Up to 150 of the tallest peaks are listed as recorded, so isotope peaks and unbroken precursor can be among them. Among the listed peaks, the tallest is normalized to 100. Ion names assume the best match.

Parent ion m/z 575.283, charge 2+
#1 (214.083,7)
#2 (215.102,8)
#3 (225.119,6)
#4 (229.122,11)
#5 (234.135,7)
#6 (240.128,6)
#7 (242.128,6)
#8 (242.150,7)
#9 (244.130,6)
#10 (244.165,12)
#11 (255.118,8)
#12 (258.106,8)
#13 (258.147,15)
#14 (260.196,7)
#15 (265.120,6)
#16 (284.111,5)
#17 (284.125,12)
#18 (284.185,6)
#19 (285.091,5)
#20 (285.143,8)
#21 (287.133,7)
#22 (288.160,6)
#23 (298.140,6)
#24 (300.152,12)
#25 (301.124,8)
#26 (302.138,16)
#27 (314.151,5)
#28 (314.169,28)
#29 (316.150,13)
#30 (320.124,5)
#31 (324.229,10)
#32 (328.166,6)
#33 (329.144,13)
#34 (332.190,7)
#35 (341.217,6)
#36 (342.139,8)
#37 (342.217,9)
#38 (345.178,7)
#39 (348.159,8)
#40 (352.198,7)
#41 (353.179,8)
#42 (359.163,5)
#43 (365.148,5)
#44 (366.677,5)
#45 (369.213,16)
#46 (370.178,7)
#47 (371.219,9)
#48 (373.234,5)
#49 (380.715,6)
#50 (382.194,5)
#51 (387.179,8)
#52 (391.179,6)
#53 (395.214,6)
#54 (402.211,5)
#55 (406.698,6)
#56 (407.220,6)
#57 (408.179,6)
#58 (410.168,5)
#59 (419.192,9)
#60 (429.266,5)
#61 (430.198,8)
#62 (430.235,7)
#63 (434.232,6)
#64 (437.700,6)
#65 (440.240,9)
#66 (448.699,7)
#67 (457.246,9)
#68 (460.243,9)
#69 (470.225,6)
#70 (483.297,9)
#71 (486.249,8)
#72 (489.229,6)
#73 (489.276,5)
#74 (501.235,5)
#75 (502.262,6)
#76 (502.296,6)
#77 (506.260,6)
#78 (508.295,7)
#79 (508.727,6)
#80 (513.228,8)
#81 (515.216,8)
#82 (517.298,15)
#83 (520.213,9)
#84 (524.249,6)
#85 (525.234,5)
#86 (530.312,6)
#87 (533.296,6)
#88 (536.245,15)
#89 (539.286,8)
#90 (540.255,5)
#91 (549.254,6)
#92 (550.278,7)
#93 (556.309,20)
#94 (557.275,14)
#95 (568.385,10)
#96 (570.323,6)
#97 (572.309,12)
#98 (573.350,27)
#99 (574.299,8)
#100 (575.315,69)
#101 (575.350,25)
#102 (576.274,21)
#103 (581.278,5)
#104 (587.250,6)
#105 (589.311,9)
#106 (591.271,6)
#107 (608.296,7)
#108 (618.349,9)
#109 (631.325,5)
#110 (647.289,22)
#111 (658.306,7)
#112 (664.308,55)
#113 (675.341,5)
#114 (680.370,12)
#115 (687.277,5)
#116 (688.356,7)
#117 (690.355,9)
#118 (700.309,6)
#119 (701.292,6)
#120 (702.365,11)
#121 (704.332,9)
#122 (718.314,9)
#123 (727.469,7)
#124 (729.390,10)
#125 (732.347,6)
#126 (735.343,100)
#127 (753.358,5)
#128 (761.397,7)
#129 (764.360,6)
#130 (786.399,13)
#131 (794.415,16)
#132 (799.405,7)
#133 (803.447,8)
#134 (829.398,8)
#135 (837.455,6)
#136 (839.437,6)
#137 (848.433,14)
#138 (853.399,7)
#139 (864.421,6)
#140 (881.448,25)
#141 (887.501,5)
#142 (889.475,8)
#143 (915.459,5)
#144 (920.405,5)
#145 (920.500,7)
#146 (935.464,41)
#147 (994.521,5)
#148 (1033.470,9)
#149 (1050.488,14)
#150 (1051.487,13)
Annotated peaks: y6 = 735.343; y5 = 664.308; y8 = 935.464; y5-NH3 = 647.289; b3 = 302.138; y4 = 536.245; y9 = 1050.488; y7 = 848.433; y9 isotope = 1051.487; internal DSL = 316.150; internal AQE = 329.144; b3-H2O = 284.125; y6-NH3 = 718.314; y9-NH3 = 1033.470; b2 = 215.102; b5 = 486.249; internal DSL-H2O = 298.140
Putative peptide: VDSLAQEMTR (near certain, 99%)
Formula: C46H80N14O18S
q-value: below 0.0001
Precursor neutral mass: 1148.551 Da

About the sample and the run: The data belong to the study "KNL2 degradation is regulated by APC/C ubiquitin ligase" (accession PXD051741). Sample origin: Arabidopsis thaliana. Conditions of this sample: extract: IgG bead affinity purification, in-gel tryptic digest. Peptides were generated by digestion with trypsin. The spectra were recorded on maXis.